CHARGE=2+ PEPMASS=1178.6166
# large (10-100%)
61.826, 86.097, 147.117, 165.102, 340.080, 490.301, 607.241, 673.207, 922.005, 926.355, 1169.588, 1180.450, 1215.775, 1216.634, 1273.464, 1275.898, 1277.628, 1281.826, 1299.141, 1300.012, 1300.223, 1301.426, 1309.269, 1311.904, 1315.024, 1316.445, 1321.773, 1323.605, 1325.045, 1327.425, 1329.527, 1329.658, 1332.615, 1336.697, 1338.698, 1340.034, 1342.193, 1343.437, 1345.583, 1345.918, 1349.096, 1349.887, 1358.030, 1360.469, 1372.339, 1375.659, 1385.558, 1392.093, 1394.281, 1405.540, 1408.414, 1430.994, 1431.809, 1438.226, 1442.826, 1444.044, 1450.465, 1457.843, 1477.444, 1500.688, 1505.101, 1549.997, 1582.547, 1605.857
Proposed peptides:
#1 GTFC(cam)GTGPFPLVYMLNDLLLK - 60%
Neutral mass: 2355.219 Da
Peak identities:
imm. L/I: 86.097
parent-H2O^2: 1169.588
y12: 1431.809

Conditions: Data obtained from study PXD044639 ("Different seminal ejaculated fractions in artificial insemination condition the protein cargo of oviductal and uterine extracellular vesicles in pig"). The sample was sourced from Sus scrofa domesticus. Conditions of this sample: strain: Large White x Landrace crossbred sows; time: day 6 after onset of estrus or insemination; method: Agilent 6550 Q-TOF, reversed-phase C18, positive ESI, auto MS/MS. Digestion was done with trypsin. Fragmentation by CID.